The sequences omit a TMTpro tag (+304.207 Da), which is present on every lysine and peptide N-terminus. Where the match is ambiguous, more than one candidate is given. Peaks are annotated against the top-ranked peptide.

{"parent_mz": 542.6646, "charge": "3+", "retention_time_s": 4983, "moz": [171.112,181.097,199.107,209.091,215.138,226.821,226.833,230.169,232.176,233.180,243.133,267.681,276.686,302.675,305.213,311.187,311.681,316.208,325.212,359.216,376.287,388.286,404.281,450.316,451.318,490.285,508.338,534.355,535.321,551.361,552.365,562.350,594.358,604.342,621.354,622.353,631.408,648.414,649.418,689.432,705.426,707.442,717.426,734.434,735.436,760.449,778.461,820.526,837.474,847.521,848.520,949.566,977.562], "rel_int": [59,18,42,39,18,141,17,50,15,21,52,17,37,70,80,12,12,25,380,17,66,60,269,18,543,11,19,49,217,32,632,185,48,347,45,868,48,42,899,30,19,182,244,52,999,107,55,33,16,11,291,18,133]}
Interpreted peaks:
mz,ion
451.32,y1
552.37,y2
276.69,y2^2+
649.42,y3
325.21,y3^2+
778.46,y4
404.28,b1
535.32,b2
622.35,b3
735.44,b4
848.52,b5
977.56,b6
534.36,y2-18
267.68,y2-18^2+
631.41,y3-18
316.21,y3-18^2+
760.45,y4-18
604.34,b3-18
717.43,b4-18
376.29,a1
594.36,a3
707.44,a4
820.53,a5
949.57,a6
171.11,PT-28 internal
181.10,PT-18 internal
199.11,PT internal
215.14,LE-28 internal
243.13,LE internal
305.21,tag ion
Best match: VMSLLEPTK
Est. probability: 0.99
Modifications: only the fixed ones
Calculated mass: 1624.9719 Da
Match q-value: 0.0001
Stretches of unproven order: none

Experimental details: Protein cleavage by trypsin. Mass spectrometer: Orbitrap Fusion Lumos.